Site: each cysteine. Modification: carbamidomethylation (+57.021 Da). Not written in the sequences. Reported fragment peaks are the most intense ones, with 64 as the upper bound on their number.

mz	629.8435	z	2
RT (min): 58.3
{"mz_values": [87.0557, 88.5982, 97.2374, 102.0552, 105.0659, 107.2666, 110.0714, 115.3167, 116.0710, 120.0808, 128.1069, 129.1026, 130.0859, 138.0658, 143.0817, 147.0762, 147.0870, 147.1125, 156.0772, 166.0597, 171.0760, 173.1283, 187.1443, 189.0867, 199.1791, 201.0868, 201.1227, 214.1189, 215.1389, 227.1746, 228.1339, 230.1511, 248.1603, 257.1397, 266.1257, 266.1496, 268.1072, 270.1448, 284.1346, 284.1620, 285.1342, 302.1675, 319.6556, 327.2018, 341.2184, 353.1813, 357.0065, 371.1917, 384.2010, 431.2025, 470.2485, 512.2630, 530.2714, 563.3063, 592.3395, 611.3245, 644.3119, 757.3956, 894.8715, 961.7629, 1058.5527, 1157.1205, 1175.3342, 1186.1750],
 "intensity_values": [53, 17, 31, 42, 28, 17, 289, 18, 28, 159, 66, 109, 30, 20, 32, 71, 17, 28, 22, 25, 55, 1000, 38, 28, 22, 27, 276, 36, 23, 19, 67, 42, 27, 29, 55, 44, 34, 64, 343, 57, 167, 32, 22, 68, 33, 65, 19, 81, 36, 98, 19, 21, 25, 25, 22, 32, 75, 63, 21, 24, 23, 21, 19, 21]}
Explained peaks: 147.0762: y1; 284.1346: y2; 431.2025: y3; 530.2714: y4; 644.3119: y5; 757.3956: y6; 1058.5527: y9; 201.1227: b2; 266.1257: y2-18; 512.2630: y4-18; 270.1448: b3-18; 371.1917: b4-18; 173.1283: a2; 171.0760: internal ST-18; 187.1443: internal TI-28; 189.0867: internal ST; 199.1791: internal II-28; 214.1189: internal NV; 215.1389: internal TI; 227.1746: internal II; 228.1339: internal IN; 257.1397: internal FH-28; 284.1620: internal IST-18; 285.1342: internal FH; 302.1675: internal IST; 327.2018: internal INV; 341.2184: internal IIN; 384.2010: internal VFH; 87.0557: N immonium; 110.0714: H immonium; 120.0808: F immonium
Rank 1: SISTIINVFHQ (99%)
Mods: none | Molecular formula: C57H91N15O17 | Theoretical neutral mass: 1257.6717 Da | Mass error: +0.6 ppm | Share of listed intensity explained: 77% | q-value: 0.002 | Source protein: Protein S100-A9 (S100a9, P50116) | Location: 12-22 | Precursor neutral mass: 1257.672 Da | Cleavage: one end was not made by the enzyme

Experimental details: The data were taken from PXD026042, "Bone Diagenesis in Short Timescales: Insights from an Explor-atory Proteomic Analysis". The sample was sourced from Rattus rattus. Sample details: material: limb bone; extract: acid-insoluble guanidine hydrochloride extract. Enzyme: trypsin. MS/MS acquired on Q Exactive HF.